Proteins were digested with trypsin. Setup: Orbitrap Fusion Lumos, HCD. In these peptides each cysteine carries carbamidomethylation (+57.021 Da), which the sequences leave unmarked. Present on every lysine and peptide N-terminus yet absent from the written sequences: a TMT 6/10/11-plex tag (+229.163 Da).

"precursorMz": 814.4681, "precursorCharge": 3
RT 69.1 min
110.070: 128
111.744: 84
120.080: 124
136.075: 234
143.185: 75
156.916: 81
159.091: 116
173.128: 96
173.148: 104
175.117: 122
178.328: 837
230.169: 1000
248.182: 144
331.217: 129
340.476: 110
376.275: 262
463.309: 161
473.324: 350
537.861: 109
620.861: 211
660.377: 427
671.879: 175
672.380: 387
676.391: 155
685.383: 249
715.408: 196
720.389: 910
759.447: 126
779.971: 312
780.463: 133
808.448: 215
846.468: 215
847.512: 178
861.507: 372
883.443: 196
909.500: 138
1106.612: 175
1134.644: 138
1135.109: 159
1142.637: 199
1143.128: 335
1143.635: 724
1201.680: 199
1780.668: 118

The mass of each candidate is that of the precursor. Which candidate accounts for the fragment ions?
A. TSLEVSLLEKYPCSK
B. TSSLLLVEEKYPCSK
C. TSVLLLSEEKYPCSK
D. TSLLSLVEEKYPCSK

Candidate A: TSLEVSLLEKYPCSK.

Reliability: high
Assignments:
- 136.075: Y immonium
- 230.169: intact tag
- 331.217: b1
- 376.275: y1
- 463.309: y2
- 620.861: y6(2+)
- 660.377: b4
- 685.383: y7(2+)
- 720.389: y4
- 759.447: b5
- 779.971: b10(2+)
- 846.468: b6
- 861.507: b11(2+)
- 883.443: y5
- 1201.680: b9